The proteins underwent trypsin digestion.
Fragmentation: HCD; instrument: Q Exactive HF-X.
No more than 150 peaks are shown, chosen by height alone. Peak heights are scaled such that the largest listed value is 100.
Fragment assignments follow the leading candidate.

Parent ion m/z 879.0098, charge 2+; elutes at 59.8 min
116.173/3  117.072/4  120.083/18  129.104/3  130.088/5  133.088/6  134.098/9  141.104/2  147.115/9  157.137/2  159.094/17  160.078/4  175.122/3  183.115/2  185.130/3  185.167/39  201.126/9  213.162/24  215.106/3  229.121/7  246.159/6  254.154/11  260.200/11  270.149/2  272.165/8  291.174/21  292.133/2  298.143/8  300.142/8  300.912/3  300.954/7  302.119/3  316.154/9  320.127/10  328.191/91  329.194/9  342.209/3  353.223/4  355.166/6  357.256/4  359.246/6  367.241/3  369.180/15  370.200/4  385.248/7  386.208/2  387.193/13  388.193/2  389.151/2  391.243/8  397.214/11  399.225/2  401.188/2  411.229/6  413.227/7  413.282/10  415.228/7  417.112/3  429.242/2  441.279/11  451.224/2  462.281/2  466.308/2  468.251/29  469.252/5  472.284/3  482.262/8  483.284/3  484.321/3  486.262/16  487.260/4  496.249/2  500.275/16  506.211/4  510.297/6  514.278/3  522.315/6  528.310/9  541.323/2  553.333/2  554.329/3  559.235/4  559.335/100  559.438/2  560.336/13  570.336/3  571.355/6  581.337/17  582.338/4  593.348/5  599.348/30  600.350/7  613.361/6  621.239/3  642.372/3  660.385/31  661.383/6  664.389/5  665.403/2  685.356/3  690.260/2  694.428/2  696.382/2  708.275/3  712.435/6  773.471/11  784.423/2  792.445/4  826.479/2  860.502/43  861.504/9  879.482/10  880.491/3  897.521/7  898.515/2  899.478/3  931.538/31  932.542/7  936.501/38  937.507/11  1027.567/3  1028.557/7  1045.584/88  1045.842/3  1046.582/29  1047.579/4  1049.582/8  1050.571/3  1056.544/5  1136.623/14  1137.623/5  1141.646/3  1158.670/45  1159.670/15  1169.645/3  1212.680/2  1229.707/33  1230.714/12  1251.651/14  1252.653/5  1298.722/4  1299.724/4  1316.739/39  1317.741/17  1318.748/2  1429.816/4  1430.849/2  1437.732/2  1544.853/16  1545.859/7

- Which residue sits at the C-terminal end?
  Lysine, K.

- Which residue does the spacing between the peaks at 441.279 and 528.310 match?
  The gap is 87.031, which matches serine (S), residue mass 87.032.

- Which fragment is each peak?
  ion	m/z
y1	147.115
y2	260.200
y3	391.243
y4	462.281
y5	559.335
y6	660.385
y7	773.471
y8	860.502
y9	931.538
y10	1045.584
y11	1158.670
y12	1229.707
y13	1316.739
y14	1429.816
y15	1544.853
b2	213.162
b3	328.191
b4	441.279
b5	528.310
b6	599.348
b7	712.435
b8	826.479
b9	897.521
y1-H2O	129.104
y1-NH3	130.088
y6-H2O	642.372
y10-H2O	1027.567
y10-NH3	1028.557
y11-NH3	1141.646
y12-NH3	1212.680
y13-H2O	1298.722
y13-NH3	1299.724
b5-H2O	510.297
b6-H2O	581.337
b7-H2O	694.428
a2	185.167
a4	413.282
a6	571.355
AI-CO internal	157.137
LS-H2O internal	183.115
AI internal	185.130
LS internal	201.126
VD internal	215.106
DL internal	229.121
LSA-H2O internal	254.154
TPA internal	270.149
LSA internal	272.165
DLS-H2O internal	298.143
PAM internal	300.142
DLS internal	316.154
LSAI internal	385.248
SAIN internal	386.208
DLSA internal	387.193
TPAM internal	401.188
PAMI internal	413.227
b3 iso1	329.194
DLSA internal iso1	388.193
y5 iso1	560.336
b6-H2O iso1	582.338
b6 iso1	600.350
y6 iso1	661.383
y8 iso1	861.504
y9 iso1	932.542
y10 iso1	1046.582
y10 iso2	1047.579
y11 iso1	1159.670
y12 iso1	1230.714
y13 iso1	1317.741
y13 iso2	1318.748
y15 iso1	1545.859

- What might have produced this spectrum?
  IVDLSAINASLTPAMIK
Reliability: 0.99
Probably mixed in: DGFWDSLGSQAAYIAR (2+), giving y1 175.122, y2 246.159, b3 320.127, y3 359.246, b4 506.211, y5 593.348, b5 621.239, y6 664.389, b6 708.275, y7 792.445, y8 879.482, y9 936.501, y10 1049.582, y11 1136.623, y12 1251.651, y13 1437.732